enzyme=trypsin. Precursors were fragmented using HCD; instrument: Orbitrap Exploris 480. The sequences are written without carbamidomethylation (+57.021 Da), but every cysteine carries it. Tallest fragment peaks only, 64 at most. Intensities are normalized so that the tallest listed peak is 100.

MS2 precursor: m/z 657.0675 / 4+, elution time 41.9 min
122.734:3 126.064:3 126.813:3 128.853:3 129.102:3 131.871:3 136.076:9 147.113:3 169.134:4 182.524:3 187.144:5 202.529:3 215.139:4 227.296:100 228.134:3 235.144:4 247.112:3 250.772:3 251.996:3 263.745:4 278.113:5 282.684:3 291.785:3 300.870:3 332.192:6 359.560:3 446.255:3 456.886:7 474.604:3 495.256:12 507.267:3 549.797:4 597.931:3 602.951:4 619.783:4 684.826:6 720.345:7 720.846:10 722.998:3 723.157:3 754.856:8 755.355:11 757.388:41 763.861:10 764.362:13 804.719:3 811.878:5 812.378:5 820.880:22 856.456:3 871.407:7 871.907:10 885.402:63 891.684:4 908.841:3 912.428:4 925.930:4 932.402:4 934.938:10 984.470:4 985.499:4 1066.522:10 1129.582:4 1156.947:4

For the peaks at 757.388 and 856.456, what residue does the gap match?
Here the gap is 99.068, a match for valine (V) with its residue mass of 99.068.

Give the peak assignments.
  147.11 y1
  332.19 y3
  495.26 y4
  757.39 y6
  856.46 y7
  985.50 y8
  228.13 b2
  507.27 b5
  684.83 b11 2+
  456.89 b11 3+
  720.35 b12 2+
  763.86 b13 2+
  820.88 b14 2+
  885.40 b15 2+
  934.94 b16 2+
  984.47 b17 2+
  129.10 y1-H2O
  754.86 b13-H2O 2+
  811.88 b14-H2O 2+
  925.93 b16-H2O 2+
  278.11 internal YN
  136.08 immonium Y
  720.85 b12 2+ 13C
  755.36 b13-H2O 2+ 13C
  764.36 b13 2+ 13C
  812.38 b14-H2O 2+ 13C

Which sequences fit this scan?
VQAAHQWREDFASNEVVYYNAK
Estimated probability: 99%

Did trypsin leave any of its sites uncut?
The missed-cleavage count is 1, with no cut after R8.

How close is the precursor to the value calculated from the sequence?
By calculation the m/z is 657.0675, which means an error of 0.0 ppm.

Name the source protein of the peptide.
Voltage-dependent calcium channel subunit alpha-2/delta-1 (CACNA2D1, P54289), residues 107 to 128.